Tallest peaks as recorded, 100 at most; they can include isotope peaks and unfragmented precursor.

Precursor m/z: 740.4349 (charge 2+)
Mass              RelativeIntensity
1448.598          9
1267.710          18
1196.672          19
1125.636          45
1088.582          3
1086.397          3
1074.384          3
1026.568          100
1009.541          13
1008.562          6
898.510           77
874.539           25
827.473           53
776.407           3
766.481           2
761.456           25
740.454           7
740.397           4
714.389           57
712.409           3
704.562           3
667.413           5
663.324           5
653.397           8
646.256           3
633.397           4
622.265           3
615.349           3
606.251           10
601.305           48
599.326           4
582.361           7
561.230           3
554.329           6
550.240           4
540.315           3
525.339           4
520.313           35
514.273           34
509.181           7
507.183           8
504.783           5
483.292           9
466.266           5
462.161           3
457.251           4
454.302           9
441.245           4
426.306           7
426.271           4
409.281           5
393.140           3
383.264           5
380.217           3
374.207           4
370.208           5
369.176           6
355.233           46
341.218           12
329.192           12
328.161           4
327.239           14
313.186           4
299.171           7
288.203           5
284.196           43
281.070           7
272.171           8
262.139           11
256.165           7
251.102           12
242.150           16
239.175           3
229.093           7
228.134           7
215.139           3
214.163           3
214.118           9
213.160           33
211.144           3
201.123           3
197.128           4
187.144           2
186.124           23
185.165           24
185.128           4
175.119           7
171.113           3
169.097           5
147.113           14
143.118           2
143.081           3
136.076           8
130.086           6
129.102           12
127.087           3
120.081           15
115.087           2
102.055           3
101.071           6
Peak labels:
m/z 175.12: y1
m/z 272.17: y2
m/z 329.19: y3
m/z 457.25: y4
m/z 514.27: y5
m/z 601.31: y6
m/z 714.39: y7
m/z 827.47: y8
m/z 898.51: y9
m/z 1026.57: y10
m/z 1125.64: y11
m/z 1196.67: y12
m/z 1267.71: y13
m/z 213.16: b2
m/z 284.20: b3
m/z 355.23: b4
m/z 454.30: b5
m/z 582.36: b6
m/z 653.40: b7
m/z 766.48: b8
m/z 441.25: y9-NH3 2+
m/z 1008.56: y10-H2O
m/z 1009.54: y10-NH3
m/z 504.78: y10-H2O 2+
m/z 185.17: a2
m/z 327.24: a4
m/z 426.31: a5
m/z 115.09: AA-CO internal
m/z 143.08: AA internal
m/z 143.12: AV-CO internal
m/z 171.11: AV internal
m/z 185.13: LA internal
m/z 201.12: LS internal
m/z 228.13: VQ internal
m/z 242.15: AAV internal
m/z 256.17: LAA internal
m/z 299.17: AVQ internal
m/z 313.19: QAL internal
m/z 370.21: AAVQ internal
m/z 426.27: QALL internal
m/z 101.07: imm(Q)
m/z 214.16: b2 isotope
Potential peptides:
1. VLAAVQALLSGQGPR, 0.99
Explained intensity: 66%
Backbone bonds with an ion: 13 of 14
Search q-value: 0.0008
Neutral mass: 1478.855 Da
Residues the ladder does not order: V1-L2

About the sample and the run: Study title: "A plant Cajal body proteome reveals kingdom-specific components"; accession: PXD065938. The analysed material came from Nicotiana benthamiana. Proteolytic enzyme: trypsin. Peaks come from MaxQuant's processed lists, in which most multiply charged fragments are given as 1+.